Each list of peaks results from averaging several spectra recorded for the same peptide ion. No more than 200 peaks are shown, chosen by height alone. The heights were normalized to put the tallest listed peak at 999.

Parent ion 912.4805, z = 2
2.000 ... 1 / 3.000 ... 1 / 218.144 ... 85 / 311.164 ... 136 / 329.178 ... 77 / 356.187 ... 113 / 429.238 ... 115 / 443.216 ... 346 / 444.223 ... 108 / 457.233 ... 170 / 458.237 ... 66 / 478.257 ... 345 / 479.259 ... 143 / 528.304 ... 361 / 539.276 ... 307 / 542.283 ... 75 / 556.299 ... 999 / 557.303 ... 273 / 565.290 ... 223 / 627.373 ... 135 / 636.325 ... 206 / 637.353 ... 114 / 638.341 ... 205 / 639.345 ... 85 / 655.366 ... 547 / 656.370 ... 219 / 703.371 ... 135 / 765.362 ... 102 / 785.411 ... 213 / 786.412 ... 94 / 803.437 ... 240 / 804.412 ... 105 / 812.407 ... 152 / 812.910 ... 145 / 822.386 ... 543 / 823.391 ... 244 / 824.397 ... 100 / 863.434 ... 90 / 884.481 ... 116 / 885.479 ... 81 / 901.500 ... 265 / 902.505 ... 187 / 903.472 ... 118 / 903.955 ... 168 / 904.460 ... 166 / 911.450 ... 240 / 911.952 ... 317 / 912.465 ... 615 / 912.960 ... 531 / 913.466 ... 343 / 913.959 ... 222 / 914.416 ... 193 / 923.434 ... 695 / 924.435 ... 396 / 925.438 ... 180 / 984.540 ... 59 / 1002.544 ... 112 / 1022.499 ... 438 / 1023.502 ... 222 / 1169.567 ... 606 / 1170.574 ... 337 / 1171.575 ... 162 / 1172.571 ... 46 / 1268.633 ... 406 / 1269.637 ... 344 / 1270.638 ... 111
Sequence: VTQNIVFVTGEASPYAK
Confidence: very strong
Also possible: -
Mods: none
Formula: C83H130N20O26
Calculated mass: 1822.9465 Da
Cleavages seen: 13 of 16
Order not fixed by the main ion series: V1-T2, P14-Y15, A16-K17
Identified fragments: 556.299: b5 | 923.434: y9 | 912.465: precursor(2+) | 1169.567: y11 | 655.366: b6 | 822.386: y8 | 912.960: precursor(2+) isotope | 1022.499: y10 | 1268.633: y12 | 924.435: y9 isotope | 528.304: a5 | 443.216: b4 | 478.257: y4 | 1269.637: y12 isotope | 913.466: precursor(2+) 2nd isotope | 1170.574: y11 isotope | 539.276: b5-NH3 | 557.303: b5 isotope | 901.500: b8 | 823.391: y8 isotope | 565.290: y5 | 1023.502: y10 isotope | 913.959: precursor(2+) 3rd isotope | 656.370: b6 isotope | 785.411: b7-NH3 | 636.325: y6 | 638.341: b6-NH3 | 902.505: b8 isotope | 925.438: y9 2nd isotope | 457.233: int(TQNI) | 903.955: precursor-NH3(2+) | 904.460: precursor-NH3(2+) isotope | 1171.575: y11 2nd isotope | 812.407: y15(2+) | 812.910: y15(2+) isotope | 479.259: y4 isotope | 311.164: b3-H2O | 627.373: a6 | 903.472: precursor-H2O(2+) | 884.481: b8-NH3 | 637.353: b6-H2O | 356.187: int(QNI) | 1002.544: b9 | 1270.638: y12 2nd isotope | 444.223: b4 isotope | 765.362: y7 | 824.397: y8 2nd isotope | 786.412: b7-NH3 isotope | 639.345: b6-NH3 isotope | 218.144: y2 | 885.479: b8-NH3 isotope | 329.178: b3 | 458.237: int(TQNI) isotope | 984.540: b9-H2O | 1172.571: y11 3rd isotope

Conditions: The sample under study is from Zea mays. Which fragmentation method? CID.